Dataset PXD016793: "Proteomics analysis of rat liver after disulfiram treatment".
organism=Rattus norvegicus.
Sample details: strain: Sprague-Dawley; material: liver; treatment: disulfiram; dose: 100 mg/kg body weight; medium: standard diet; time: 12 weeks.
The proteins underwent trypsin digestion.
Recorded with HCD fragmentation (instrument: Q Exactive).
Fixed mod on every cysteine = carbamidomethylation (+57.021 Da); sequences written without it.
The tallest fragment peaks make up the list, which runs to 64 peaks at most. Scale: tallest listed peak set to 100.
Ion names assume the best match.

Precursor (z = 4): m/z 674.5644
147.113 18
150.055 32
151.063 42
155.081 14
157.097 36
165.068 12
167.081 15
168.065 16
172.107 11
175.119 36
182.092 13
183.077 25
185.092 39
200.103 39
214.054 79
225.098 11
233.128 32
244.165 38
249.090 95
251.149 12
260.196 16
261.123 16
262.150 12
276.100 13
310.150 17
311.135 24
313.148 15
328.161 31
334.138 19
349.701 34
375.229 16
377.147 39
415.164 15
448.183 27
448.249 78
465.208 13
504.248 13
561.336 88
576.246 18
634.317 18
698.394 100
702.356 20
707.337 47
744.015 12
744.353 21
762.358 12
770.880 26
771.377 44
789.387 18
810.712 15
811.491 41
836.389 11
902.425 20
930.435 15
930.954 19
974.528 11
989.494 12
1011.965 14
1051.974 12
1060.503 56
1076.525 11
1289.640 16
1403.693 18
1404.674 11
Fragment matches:
172.107  y3-H2O^2
175.119  y1
185.092  b2-CH4SO
200.103  int(QA)
233.128  int(PY-CO)
249.090  b2
251.149  int(LH)
261.123  int(PY)
262.150  y2
276.100  int(M[+15.9949]Q)
313.148  b3-CH4SO
328.161  int(QAQ)
349.701  y6^2
377.147  b3
448.183  b4
448.249  y4
561.336  y5
576.246  b5
698.394  y6
702.356  y12^2
707.337  y18^3
762.358  y13-NH3^2
770.880  y13^2
771.377  y13^2+i
811.491  y7
836.389  y14^2
930.435  y16^2
974.528  y8
1011.965  y17^2
1051.974  y18-NH3^2
1060.503  y18^2
1289.640  y11
1403.693  y12
Possible peptides:
  TM[+15.9949]QAQPYSTMHNSNNYLHLSVSR (firm)
Mods: oxidation on M2
Theoretical neutral mass: 2694.2279 Da
Precursor error: +0.2 ppm
Intensity explained: 63%
Bonds covered: 17 of 22
Protein: Complement C3 (C3, P01026)
Measured neutral mass: 2694.228 Da
Residues the ladder does not order: T1-M2, S8-T9, S13-N15, S20-V21